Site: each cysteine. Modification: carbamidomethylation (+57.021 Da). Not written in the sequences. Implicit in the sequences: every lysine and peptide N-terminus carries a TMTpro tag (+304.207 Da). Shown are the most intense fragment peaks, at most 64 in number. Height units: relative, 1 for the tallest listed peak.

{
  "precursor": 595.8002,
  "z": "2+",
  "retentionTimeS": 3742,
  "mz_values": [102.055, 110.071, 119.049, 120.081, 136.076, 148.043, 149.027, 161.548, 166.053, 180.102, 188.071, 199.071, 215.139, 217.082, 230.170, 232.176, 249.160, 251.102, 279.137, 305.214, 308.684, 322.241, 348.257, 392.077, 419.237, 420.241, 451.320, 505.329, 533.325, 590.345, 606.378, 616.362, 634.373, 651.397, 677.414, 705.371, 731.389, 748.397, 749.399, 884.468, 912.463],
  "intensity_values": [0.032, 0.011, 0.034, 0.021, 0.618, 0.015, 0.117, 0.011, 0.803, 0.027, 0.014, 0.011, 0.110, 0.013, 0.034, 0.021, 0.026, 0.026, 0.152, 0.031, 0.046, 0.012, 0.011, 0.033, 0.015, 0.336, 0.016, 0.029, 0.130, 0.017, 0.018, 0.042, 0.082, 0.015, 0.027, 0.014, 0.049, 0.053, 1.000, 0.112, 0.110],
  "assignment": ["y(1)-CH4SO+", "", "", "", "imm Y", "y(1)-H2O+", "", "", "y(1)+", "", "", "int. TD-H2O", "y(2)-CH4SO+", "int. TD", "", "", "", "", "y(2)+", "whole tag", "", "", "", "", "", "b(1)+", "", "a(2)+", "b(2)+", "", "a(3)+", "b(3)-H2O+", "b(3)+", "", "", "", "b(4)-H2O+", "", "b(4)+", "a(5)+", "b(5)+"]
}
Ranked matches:
- DLTDYLM[Oxidation], probability 99%
Molecular formula: C46[13C]7H84N8[15N]2O18S
Calculated mass: 1189.5861 Da
Precursor error: -0.2 ppm
Neutral mass: 1189.586 Da

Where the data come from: Sample from Homo sapiens. Conditions of this sample: strain: HEK293; material: cells; fraction: 8. The digestion used trypsin. The instrument in this experiment was Q Exactive; ions were fragmented by HCD.